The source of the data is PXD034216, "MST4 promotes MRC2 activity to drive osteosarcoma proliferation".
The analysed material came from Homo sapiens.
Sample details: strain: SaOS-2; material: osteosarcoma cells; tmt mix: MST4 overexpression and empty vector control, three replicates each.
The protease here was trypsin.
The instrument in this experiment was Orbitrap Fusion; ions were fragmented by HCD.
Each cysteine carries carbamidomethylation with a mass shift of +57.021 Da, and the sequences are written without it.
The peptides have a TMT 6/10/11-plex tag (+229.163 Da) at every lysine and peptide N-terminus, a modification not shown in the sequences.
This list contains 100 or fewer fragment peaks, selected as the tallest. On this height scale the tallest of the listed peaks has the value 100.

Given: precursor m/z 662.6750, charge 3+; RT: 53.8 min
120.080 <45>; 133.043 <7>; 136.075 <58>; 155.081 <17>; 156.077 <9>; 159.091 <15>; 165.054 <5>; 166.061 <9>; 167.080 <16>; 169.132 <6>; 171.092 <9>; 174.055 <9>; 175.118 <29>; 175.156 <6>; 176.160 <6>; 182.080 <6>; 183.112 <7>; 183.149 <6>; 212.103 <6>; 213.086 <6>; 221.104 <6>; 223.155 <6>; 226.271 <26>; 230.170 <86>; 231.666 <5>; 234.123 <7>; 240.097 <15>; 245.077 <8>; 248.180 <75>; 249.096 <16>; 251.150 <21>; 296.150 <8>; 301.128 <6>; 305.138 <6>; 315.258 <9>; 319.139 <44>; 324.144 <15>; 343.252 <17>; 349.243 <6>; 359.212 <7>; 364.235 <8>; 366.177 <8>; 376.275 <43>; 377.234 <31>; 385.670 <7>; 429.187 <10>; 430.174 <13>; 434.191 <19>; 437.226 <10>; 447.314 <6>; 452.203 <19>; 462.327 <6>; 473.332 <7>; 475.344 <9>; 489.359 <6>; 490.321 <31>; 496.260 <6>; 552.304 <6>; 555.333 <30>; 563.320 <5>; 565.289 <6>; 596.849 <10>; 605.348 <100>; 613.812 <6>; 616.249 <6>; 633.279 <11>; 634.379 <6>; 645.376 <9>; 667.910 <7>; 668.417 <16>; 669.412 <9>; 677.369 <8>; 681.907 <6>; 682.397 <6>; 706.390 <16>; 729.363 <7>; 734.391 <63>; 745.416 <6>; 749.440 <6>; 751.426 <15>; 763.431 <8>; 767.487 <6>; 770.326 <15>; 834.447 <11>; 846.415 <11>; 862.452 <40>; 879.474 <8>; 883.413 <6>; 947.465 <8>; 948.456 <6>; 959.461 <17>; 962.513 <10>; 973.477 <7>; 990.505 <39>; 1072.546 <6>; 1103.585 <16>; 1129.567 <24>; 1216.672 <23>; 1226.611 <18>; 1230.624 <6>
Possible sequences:
1) FIDEQQILHWQHY | 99%
Formula: C91[13C]4H133N22[15N]O24; Theoretical neutral mass: 1984.9998 Da; Error: +1.7 ppm; Cleavages seen: 11 of 12; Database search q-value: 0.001; Peptide ends: one end was not made by the enzyme
Fragment ions: 120.08 -> imm F | 136.08 -> imm Y | 159.09 -> imm W | 182.08 -> y1 | 230.17 -> tag ion | 301.13 -> y2-18 | 319.14 -> y2 | 349.24 -> a1 | 364.24 -> int ILH | 377.23 -> b1 | 385.67 -> y5^2 | 429.19 -> y3-18 | 430.17 -> y3-17 | 437.23 -> int LHW | 452.20 -> int HWQ | 462.33 -> a2 | 490.32 -> b2 | 565.29 -> int LHWQ | 605.35 -> b3 | 616.25 -> y4-17 | 633.28 -> y4 | 677.37 -> b9^2 | 706.39 -> a4 | 734.39 -> b4 | 770.33 -> y5 | 834.45 -> b11^2 | 862.45 -> b5 | 883.41 -> y6 | 962.51 -> a6 | 973.48 -> b6-17 | 990.51 -> b6 | 1103.59 -> b7 | 1216.67 -> b8